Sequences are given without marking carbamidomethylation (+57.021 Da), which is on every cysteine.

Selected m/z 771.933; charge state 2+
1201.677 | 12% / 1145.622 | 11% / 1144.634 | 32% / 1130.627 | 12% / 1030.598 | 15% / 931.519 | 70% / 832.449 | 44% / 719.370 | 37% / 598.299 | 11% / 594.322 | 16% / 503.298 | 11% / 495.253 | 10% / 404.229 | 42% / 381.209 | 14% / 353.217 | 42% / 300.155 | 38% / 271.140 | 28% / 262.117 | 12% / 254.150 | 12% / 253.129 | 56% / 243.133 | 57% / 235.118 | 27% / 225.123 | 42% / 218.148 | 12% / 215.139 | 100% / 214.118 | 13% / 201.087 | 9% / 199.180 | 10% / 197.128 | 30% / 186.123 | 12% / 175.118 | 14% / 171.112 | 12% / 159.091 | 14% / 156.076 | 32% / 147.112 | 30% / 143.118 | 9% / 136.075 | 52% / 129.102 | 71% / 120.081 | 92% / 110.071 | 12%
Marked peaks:
| m/z | ion |
|---|---|
| 129.102 | y1-H2O |
| 143.118 | internal LG-CO |
| 147.112 | y1 |
| 159.091 | W immonium |
| 171.112 | internal LG |
| 186.123 | internal VN-CO |
| 214.118 | internal VN |
| 215.139 | a2 |
| 218.148 | y2 |
| 225.123 | b2-H2O |
| 243.133 | b2 |
| 271.140 | internal GVN |
| 300.155 | b3 |
| 381.209 | b4-H2O |
| 404.229 | y3 |
| 495.253 | b5-H2O |
| 503.298 | y4 |
| 594.322 | b6-H2O |
| 719.370 | y6 |
| 832.449 | y7 |
| 931.519 | y8 |
| 1030.598 | y9 |
| 1144.634 | y10 |
Best candidate: ELGVNVVLSEVWAK [almost certain]
Theoretical neutral mass: 1541.8453 Da
Cleavages seen: 11 of 13
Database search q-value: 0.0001
Precursor neutral mass: 1541.851 Da
Order not fixed by the main ion series: E1-L2, S9-E10

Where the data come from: Protein cleavage by trypsin. Recorded on Q Exactive HF.